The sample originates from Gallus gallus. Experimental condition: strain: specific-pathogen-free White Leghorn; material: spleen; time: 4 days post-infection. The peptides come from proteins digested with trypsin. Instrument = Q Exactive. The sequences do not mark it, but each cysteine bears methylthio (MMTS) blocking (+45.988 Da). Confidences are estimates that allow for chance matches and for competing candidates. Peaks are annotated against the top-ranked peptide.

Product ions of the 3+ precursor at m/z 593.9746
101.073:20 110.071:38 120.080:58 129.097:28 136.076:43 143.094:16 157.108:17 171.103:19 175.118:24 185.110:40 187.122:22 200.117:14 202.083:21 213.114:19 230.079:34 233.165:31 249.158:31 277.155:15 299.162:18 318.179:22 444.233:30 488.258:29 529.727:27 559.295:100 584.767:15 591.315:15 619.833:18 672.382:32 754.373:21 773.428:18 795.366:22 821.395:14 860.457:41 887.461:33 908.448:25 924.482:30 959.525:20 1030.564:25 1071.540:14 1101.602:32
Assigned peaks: 175.118 -> y1 | 488.258 -> y4 | 559.295 -> y5 | 672.382 -> y6 | 773.428 -> y7 | 860.457 -> y8 | 959.525 -> y9 | 1030.564 -> y10 | 1101.602 -> y11 | 619.833 -> y12 2+ | 230.079 -> b2 | 821.395 -> b9 | 157.108 -> y1-H2O | 202.083 -> a2 | 110.071 -> Imm-H
Assignment: NDGAAIHAAVSTIAQNAR (confident)
Bond coverage: 11 of 17; Organism: Gallus gallus; Observed mass: 1778.902 Da